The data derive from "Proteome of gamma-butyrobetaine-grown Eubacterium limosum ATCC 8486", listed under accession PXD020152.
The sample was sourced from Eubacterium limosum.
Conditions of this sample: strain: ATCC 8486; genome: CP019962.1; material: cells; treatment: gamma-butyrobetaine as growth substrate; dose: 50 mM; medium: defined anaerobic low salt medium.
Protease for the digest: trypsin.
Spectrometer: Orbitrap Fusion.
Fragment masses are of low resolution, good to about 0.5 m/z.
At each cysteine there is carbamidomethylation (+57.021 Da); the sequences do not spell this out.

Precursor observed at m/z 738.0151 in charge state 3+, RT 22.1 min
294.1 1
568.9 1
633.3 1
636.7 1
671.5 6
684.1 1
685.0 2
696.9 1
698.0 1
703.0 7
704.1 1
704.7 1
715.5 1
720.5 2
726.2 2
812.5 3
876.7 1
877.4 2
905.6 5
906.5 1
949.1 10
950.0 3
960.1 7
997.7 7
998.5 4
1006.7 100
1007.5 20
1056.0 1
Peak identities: 812.5 is y(13)++, 905.6 is y(15)++ +GE, 949.1 is y(16)++ +S, 1006.7 is y(17)++ +D, 671.5 is y(17)+++, 960.1 is b(17)++, 997.7 is y(17)-H2O++
Best candidate: TVDSGEEQTENEKDKVEFK, probability 0.99
Precursor error: +2.5 ppm | Explained intensity: 71% | Bonds covered: 5 of 18 | Measured neutral mass: 2211.023 Da